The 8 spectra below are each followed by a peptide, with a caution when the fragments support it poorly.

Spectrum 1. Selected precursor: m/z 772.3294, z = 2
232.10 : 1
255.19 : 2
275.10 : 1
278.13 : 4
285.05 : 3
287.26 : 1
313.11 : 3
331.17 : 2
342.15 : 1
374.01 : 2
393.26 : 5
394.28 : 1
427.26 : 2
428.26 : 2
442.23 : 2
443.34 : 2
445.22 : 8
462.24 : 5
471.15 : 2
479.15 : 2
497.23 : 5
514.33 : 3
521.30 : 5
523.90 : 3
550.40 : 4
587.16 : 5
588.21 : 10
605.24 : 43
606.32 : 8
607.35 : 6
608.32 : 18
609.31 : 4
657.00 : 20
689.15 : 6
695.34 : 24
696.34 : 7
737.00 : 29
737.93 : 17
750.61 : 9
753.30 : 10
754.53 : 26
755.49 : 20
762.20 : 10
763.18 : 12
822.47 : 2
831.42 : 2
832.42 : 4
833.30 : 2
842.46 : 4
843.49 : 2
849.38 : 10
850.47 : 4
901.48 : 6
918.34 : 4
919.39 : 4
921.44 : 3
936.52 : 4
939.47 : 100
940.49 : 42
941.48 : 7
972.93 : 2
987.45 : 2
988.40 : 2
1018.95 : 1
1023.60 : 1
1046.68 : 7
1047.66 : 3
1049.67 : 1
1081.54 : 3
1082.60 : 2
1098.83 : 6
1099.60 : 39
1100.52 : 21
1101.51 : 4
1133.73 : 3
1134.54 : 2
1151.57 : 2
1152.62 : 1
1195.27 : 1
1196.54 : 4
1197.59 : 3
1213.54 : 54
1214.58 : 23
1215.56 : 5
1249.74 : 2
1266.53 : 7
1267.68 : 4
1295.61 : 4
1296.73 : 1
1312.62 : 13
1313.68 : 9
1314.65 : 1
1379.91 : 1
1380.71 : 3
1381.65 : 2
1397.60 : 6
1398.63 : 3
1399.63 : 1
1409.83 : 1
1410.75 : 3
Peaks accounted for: y2 at 278.13, b3-H2O at 313.11, y3 at 393.26, y3 isotope at 394.28, b4-H2O at 427.26, b4-NH3 at 428.26, b4 at 445.22, y4 at 521.30, y9(2+) at 550.40, b5-NH3 at 588.21, b5 at 605.24, b5 isotope at 606.32, y5 at 608.32, y5 isotope at 609.31, y11(2+) at 657.00, y6 at 695.34, y6 isotope at 696.34, precursor-H2O(2+) at 763.18, b7-H2O at 831.42, b7-NH3 at 832.42, b7-NH3 isotope at 833.30, y7 at 842.46, y7 isotope at 843.49, b7 at 849.38, b7 isotope at 850.47, b8-H2O at 918.34, b8-NH3 at 919.39, y8-H2O at 921.44, b8 at 936.52, y8 at 939.47, y8 isotope at 940.49, y9-H2O at 1081.54, y9 at 1099.60, y9 isotope at 1100.52, b10 at 1151.57, b10 isotope at 1152.62, y10-NH3 at 1196.54, y10-NH3 isotope at 1197.59, y10 at 1213.54, y10 isotope at 1214.58, b11 at 1266.53, b11 isotope at 1267.68, y11-NH3 at 1295.61, y11-NH3 isotope at 1296.73, y11 at 1312.62, y11 isotope at 1313.68, b12 at 1397.60, b12 isotope at 1398.63
Best match: (cam)-SSVNC(cam)PFSSQDMK
Estimated confidence: toss-up, 60%
Competing matches: none found
Precursor neutral mass: 1542.644 Da

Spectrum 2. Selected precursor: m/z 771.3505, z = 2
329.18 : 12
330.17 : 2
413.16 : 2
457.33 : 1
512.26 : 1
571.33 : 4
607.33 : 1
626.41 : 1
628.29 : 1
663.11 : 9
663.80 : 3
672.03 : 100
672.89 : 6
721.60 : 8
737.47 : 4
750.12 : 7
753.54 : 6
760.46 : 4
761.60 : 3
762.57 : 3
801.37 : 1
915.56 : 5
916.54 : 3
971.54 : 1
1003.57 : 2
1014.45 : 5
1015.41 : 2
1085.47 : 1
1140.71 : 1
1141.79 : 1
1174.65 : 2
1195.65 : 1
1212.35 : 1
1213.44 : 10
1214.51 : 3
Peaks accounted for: y3 at 329.18, y4 at 457.33, y6 at 571.33, y14-H2O(2+) at 663.11, y14(2+) at 672.03, y15(2+) at 721.60, precursor-H2O(2+) at 762.57, b12 at 1085.47, b13 at 1213.44, b13 isotope at 1214.51
Best match: (carb)-GVPAGNSDTEGGQPGR
Estimated confidence: very likely, 85%
Competing matches: none found
Calculated mass: 1540.6866 Da
From protein: Apoptotic chromatin condensation inducer in the nucleus (ACIN1, Q9UKV3)
Location: 832-847
Precursor neutral mass: 1540.686 Da
Order taken from the database: P3-E10, P14-R16

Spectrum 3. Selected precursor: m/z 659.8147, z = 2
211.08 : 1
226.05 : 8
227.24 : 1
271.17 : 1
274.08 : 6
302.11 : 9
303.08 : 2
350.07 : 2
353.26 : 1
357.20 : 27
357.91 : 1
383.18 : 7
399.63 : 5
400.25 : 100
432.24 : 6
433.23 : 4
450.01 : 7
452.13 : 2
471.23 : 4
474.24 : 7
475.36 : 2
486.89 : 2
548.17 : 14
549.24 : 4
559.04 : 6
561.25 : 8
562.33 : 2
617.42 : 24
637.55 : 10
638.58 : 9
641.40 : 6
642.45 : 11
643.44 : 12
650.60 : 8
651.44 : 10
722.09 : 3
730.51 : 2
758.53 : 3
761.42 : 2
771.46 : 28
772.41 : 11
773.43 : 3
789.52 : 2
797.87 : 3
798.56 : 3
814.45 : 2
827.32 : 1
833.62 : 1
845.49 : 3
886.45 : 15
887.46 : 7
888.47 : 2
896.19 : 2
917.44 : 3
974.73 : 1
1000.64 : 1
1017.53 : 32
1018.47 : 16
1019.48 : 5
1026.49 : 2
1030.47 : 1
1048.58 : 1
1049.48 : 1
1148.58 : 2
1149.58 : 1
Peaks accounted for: a2 at 274.08, b2 at 302.11, y3-NH3 at 400.25, b3 at 433.23, y4 at 474.24, y4 isotope at 475.36, b4 at 548.17, b4 isotope at 549.24, y5 at 561.25, y5 isotope at 562.33, y7 at 771.46, y7 isotope at 772.41, b7 at 845.49, y8 at 886.45, y8 isotope at 887.46, y9 at 1017.53, y9 isotope at 1018.47, b9 at 1030.47
Best match: (cam)-LMMDPLSGQNR
Estimated confidence: very likely, 85%
Competing matches: none found
Calculated mass: 1317.6169 Da
Precursor neutral mass: 1317.615 Da
Order taken from the database: L1-M2, P5-L6, G8-Q9, N10-R11

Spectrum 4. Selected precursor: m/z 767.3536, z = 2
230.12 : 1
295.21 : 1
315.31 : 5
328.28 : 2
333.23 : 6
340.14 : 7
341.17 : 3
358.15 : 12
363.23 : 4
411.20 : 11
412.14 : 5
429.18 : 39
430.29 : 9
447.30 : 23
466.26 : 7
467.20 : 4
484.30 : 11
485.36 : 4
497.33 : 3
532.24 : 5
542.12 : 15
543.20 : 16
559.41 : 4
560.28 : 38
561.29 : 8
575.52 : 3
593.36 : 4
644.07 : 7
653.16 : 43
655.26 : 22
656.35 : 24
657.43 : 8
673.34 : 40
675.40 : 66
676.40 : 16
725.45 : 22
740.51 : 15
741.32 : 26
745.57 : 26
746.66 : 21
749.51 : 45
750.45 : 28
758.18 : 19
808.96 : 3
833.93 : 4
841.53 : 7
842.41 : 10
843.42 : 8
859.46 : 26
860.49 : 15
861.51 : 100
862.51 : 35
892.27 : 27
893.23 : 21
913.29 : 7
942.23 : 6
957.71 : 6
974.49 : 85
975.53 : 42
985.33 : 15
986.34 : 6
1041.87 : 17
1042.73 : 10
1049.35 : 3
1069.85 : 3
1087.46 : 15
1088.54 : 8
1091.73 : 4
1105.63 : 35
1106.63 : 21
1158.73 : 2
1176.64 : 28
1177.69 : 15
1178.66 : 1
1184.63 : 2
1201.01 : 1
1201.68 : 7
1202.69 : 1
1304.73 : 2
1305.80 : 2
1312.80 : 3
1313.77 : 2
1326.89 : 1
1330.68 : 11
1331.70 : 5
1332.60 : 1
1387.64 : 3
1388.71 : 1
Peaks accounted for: b2 at 230.12, y3-H2O at 315.31, y3 at 333.23, b3-H2O at 340.14, b3 at 358.15, b4-H2O at 411.20, b4 at 429.18, y4 at 447.30, a5 at 532.24, b5-H2O at 542.12, b5-NH3 at 543.20, b5 or y5 at 560.28, y11(2+) at 653.16, b6-H2O at 655.26, b6-NH3 at 656.35, b6 at 673.34, y6 at 675.40, y6 isotope at 676.40, b7-H2O at 841.53, b7-NH3 at 842.41, b7 at 859.46, b7 isotope at 860.49, y7 at 861.51, y7 isotope at 862.51, y8 or b8 at 974.49, b9 at 1087.46, y9 at 1105.63, y9 isotope at 1106.63, y10 at 1176.64, y10 isotope at 1177.69, b10 at 1201.68, b10 isotope at 1202.69, y11 at 1304.73, b11 at 1330.68, b11 isotope at 1331.70, b12 at 1387.64, b12 isotope at 1388.71
Best match: D(cam)GQAMLWDLNEGK
Estimated confidence: long shot, 35%
Competing matches: (cam)-DGQAMLWDLNEGK [long shot, 35%]
Precursor neutral mass: 1532.693 Da

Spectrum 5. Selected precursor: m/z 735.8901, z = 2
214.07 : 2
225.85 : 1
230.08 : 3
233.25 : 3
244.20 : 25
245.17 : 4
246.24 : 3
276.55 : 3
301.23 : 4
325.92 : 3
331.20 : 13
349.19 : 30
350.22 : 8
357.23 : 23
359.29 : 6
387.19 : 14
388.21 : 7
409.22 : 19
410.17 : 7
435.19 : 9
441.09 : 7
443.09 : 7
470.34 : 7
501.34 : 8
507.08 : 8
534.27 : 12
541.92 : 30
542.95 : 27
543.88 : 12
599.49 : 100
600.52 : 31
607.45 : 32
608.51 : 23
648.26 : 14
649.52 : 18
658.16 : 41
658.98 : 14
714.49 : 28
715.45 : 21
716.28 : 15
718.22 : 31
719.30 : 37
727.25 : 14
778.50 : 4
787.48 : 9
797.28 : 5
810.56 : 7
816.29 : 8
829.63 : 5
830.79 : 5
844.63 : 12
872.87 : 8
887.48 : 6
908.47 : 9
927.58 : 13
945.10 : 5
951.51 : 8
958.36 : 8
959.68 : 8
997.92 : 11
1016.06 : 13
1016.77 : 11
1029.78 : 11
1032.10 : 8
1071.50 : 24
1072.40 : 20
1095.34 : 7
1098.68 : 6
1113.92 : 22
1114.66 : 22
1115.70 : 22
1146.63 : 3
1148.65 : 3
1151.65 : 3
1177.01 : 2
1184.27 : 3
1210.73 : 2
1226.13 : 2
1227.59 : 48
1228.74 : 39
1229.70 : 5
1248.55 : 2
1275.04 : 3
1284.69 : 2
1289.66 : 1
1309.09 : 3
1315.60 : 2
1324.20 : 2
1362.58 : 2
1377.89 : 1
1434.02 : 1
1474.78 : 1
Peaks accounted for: b2 at 214.07, y2 at 244.20, y3 at 357.23, y4 at 470.34, y12(2+) at 658.16, b7 at 787.48, y8 at 927.58, y10 at 1071.50, y10 isotope at 1072.40, b10 at 1114.66, b11 at 1227.59, b11 isotope at 1228.74
Best match: (carb)-LGWGSGWDVLLPK
Estimated confidence: toss-up, 45%
Competing matches: (carb)-LGWGSGWDVLIPK [toss-up, 45%]
Precursor neutral mass: 1469.766 Da

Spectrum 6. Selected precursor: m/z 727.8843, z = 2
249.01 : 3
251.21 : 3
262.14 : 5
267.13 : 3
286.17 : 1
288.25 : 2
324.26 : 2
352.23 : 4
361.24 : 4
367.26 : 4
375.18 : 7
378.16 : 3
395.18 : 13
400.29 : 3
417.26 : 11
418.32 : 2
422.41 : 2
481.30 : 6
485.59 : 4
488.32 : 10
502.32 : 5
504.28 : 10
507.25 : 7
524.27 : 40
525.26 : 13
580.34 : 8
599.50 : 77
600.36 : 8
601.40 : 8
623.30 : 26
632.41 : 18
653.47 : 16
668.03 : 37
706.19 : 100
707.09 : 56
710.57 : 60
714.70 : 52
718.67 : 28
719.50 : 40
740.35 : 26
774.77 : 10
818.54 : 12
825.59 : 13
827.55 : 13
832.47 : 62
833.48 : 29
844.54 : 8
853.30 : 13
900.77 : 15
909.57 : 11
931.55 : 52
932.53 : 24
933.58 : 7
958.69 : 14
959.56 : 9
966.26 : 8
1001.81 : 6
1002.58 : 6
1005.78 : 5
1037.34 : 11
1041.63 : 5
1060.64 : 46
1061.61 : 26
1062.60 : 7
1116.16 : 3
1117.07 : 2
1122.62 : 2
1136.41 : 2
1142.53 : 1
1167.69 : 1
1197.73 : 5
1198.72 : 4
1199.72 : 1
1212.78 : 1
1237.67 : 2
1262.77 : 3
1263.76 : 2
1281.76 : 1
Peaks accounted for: y2 at 288.25, a3 at 367.26, y3 at 375.18, b3-NH3 at 378.16, b3 at 395.18, y4 at 504.28, b4-NH3 at 507.25, b4 at 524.27, b4 isotope at 525.26, y10(2+) at 599.50, b5 at 623.30, y5 at 632.41, b6 at 710.57, y7 at 832.47, y7 isotope at 833.48, y8 at 931.55, y8 isotope at 932.53, y9 at 1060.64, y9 isotope at 1061.61, b10 at 1167.69, y10 at 1197.73, y10 isotope at 1198.72, b11-H2O at 1262.77
Best match: (carb)-TLHEVSLQESIR
Estimated confidence: very likely, 90%
Competing matches: none found
Calculated mass: 1453.7525 Da
From protein: RNA cytidine acetyltransferase (Nat10, Q8K224)
Location: 459-470
Precursor neutral mass: 1453.754 Da
Order taken from the database: T1-L2, I11-R12

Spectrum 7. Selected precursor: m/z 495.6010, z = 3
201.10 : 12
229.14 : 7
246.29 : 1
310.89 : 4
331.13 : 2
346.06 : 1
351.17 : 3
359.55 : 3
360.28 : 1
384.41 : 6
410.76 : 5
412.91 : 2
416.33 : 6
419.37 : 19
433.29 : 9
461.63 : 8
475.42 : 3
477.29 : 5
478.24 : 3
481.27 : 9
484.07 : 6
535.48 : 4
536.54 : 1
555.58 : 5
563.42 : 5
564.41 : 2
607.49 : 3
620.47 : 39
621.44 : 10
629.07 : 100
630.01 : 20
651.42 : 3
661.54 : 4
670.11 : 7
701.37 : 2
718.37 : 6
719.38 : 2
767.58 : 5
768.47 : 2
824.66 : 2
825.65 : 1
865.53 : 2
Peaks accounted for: a2 at 201.10, b2 at 229.14, y6(2+) at 310.89, y7(2+) at 384.41, y8(2+) at 412.91, y4 at 416.33, b7(2+) at 433.29, b8(2+) at 461.63, b9(2+) at 535.48, y5 at 563.42, y5 isotope at 564.41, y6 or b11(2+) at 620.47, y11(2+) at 629.07, b12(2+) at 670.11, b6-NH3 at 701.37, b6 at 718.37, b6 isotope at 719.38, y7 at 767.58, y7 isotope at 768.47, b7 at 865.53
Best match: DIFNK(carb)GFGFGLVK
Estimated confidence: likely, 70%
Competing matches: (carb)-DIFNKGFGFGLVK [long shot, 15%]
Precursor neutral mass: 1483.781 Da

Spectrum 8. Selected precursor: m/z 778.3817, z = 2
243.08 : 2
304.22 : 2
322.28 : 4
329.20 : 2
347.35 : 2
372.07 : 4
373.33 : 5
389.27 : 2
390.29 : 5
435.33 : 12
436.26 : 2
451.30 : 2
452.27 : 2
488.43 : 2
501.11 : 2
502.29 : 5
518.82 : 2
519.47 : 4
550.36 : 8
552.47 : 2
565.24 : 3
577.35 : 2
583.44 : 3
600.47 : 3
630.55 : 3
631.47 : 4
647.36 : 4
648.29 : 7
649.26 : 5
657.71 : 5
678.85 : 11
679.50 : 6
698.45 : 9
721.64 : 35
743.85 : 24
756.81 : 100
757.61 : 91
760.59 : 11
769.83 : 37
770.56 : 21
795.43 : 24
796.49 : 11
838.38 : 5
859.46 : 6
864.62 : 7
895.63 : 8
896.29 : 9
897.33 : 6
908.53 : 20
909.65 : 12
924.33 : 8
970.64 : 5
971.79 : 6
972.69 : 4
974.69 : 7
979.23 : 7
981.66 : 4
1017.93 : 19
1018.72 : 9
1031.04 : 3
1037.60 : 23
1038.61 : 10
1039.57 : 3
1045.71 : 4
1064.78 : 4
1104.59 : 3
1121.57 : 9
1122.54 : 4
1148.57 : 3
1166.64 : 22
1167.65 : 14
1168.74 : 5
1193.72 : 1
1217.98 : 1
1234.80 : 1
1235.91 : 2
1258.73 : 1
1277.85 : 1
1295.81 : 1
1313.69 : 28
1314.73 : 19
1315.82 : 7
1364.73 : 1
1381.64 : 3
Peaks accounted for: y2-H2O at 304.22, y2 at 322.28, b3-NH3 at 373.33, b3 at 390.29, y3 at 435.33, y3 isotope at 436.26, b4-NH3 at 502.29, y4 at 550.36, b5-NH3 at 631.47, b5 at 648.29, y11(2+) at 721.64, precursor-H2O(2+) at 769.83, y6 at 795.43, y6 isotope at 796.49, y7 at 908.53, y7 isotope at 909.65, y8 at 1037.60, y8 isotope at 1038.61, b9-NH3 at 1104.59, b9 at 1121.57, b9 isotope at 1122.54, y9-H2O at 1148.57, y9 at 1166.64, y9 isotope at 1167.65, y10 at 1313.69, y10 isotope at 1314.73, b11-NH3 at 1364.73, b11 at 1381.64
Best match: (carb)-AKFEELNMDLFR
Estimated confidence: very likely, 85%
Competing matches: none found
Calculated mass: 1554.7501 Da
Precursor neutral mass: 1554.749 Da
Order taken from the database: N7-M8

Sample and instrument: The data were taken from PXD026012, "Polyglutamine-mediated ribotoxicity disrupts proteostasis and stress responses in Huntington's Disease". The study's record names Homo sapiens and Mus musculus. The study asks how polyglutamine-expanded huntingtin disrupts translation, leading to ribosome pausing, collisions and eIF5A depletion in Huntington's disease models. Proteomics was done on isolated polysomes, including RNase-digested polysomes, and on detergent-resistant aggregate fractions from HD mouse brain and cultured cells. Proteins were proteolysed with trypsin. Expect fragment mass errors of up to 0.5 m/z.